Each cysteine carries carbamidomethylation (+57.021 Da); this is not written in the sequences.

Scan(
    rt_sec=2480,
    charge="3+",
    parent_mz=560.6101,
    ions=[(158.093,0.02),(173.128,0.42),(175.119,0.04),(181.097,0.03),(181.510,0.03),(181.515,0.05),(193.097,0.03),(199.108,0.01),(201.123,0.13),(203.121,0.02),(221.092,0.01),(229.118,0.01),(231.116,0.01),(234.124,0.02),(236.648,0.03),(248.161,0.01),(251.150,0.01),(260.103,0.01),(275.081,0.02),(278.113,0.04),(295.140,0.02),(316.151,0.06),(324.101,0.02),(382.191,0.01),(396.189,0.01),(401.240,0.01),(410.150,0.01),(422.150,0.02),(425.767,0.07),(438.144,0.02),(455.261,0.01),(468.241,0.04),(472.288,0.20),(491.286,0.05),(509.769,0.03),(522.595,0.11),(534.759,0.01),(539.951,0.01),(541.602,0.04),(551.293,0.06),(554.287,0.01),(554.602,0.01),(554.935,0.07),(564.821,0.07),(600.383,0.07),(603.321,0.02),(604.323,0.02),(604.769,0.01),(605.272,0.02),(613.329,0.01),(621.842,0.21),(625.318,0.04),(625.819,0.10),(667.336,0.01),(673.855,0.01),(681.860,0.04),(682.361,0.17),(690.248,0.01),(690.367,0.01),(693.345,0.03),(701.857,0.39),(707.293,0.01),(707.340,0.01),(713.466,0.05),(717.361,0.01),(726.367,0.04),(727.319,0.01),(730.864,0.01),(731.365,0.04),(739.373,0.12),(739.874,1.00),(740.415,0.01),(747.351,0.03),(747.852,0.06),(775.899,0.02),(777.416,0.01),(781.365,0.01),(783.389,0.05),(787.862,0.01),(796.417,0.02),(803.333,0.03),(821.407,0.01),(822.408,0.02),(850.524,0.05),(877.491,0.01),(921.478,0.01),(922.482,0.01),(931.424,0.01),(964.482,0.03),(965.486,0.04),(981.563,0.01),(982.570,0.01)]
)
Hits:
  GGYCNFMHLKPISR (0.99)
Modified residues: only the fixed ones
Formula: C74H114N22O19S2
Theoretical neutral mass: 1678.8072 Da
Precursor mass error: +0.8 ppm
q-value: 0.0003
Protein's organism: Chlamydomonas reinhardtii
Assigned peaks: y1-NH3 at 158.093, y1 at 175.119, y4(2+) at 236.648, b3-H2O at 260.103, b3 at 278.113, internal MHL at 382.191, a4 at 410.150, internal CNF at 422.150, y7(2+) at 425.767, b4 at 438.144, y4-NH3 at 455.261, y11(3+) at 468.241, y4 at 472.288, y8(2+) at 491.286, y12(3+) at 522.595, y13(3+) at 541.602, precursor-H2O(3+) at 554.602, precursor-NH3(3+) at 554.935, y9(2+) at 564.821, y5 at 600.383, b10(2+) at 604.769, y10-NH3(2+) at 613.329, y10(2+) at 621.842, y11-NH3(2+) at 693.345, y11(2+) at 701.857, y6 at 713.466, y12(2+) at 783.389, y7 at 850.524, y8 at 981.563, y8 iso1 at 982.570

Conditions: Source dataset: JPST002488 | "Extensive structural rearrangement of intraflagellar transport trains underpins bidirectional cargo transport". Sample source (organism): Chlamydomonas reinhardtii. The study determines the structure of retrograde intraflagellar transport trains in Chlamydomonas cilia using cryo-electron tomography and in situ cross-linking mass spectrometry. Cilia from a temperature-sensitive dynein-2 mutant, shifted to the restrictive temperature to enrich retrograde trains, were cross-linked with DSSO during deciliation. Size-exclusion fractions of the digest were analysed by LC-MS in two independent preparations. Sample details: strain: CC-4422 (dhc1b-3, mt+); genotype: dhc1b-3 temperature-sensitive dynein-2 heavy chain mutant; material: cilia; treatment: 34 °C for 10 hours, in situ DSSO cross-linking; medium: Tris-acetate-phosphate (TAP); extract: DSSO cross-linked peptides, size exclusion chromatography fraction; fraction: SEC B12. Enzymatic digestion was performed using trypsin. The experiment used Orbitrap Eclipse as its mass spectrometer.